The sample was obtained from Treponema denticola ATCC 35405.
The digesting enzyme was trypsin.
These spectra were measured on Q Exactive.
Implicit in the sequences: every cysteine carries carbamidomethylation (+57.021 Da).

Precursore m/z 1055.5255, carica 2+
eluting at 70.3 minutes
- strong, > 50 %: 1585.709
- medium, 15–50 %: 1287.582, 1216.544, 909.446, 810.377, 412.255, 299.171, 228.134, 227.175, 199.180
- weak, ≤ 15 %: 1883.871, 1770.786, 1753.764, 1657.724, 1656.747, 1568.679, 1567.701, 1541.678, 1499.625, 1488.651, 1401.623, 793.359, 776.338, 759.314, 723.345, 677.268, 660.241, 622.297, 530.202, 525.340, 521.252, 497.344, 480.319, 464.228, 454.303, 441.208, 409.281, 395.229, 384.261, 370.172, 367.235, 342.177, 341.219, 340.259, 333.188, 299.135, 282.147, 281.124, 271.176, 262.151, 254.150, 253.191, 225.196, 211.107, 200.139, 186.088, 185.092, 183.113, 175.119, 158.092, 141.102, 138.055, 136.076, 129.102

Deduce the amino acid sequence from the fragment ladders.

At charge 2+, a precursor m/z of 1055.5255 gives a neutral mass of 2109.036 Da.

From a start of water plus a proton (19.018), the y ions read from the C-terminal end:
y1 175.119: +156.101 = R
y2 262.151: +87.032 = S
y3 333.188: +71.037 = A
y4 464.228: +131.040 = M
y5 521.252: +57.024 = G
y6 622.297: +101.045 = T
y7 723.345: +101.048 = T
y8 810.377: +87.032 = S
y9 909.446: +99.069 = V
y11 1216.544: +307.098 = a gap (could be C(+57.02) + F, in either order)
y12 1287.582: +71.038 = A
y13 1401.623: +114.041 = N
y14 1488.651: +87.028 = S
y15 1585.709: +97.058 = P
y16 1656.747: +71.038 = A
y17 1770.786: +114.039 = N
y18 1883.871: +113.085 = L/I
From the end of the y ladder to the whole peptide (MH+): 226.17 = possibly L/I + L/I

For the b series, read from the N-terminus and start from a proton (1.007):
b2 227.175: +226.168 = possibly L/I + L/I
b3 340.259: +113.084 = L/I
b4 454.303: +114.044 = N
b5 525.340: +71.037 = A

What the steps support is (226.168 Da)LNAPSNA(307.098 Da)VSTTGMASR; they leave the rest open. Any L could be I.

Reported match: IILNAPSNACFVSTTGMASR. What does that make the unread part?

226.168: II, 226.168 by calculation
307.098: C(cam)F, 307.099 by calculation
Its calculated mass is 2109.035 Da, and the precursor gives 2109.036.

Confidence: 0.99
Peak assignments: y15 (1585.709), b2 (227.175), a2 (199.180), y8 (810.377), internal-LNA (299.171), y11 (1216.544), internal-LN (228.134), y9 (909.446), y12 (1287.582), internal-ILNA (412.255), y16 (1656.747), internal-ILN (341.219), y14 (1488.651), y17 (1770.786), internal-NAPS (370.172), b5 (525.340), y7 (723.345), y6 (622.297), y13 (1401.623), y5 (521.252), y1 (175.119), internal-NA (186.088), internal-PSN (299.135), y15^2 (793.359), y15-18 (1567.701), y15-17 (1568.679), b3 (340.259), y3 (333.188), y1-17 (158.092), y18 (1883.871), y2 (262.151), internal-PSN-18 (281.124), internal-PSNAC (530.202), b4 (454.303), internal-LN-28 (200.139), internal-PS (185.092), internal-PSNACF (677.268), y17-17 (1753.764), y4 (464.228), a5 (497.344)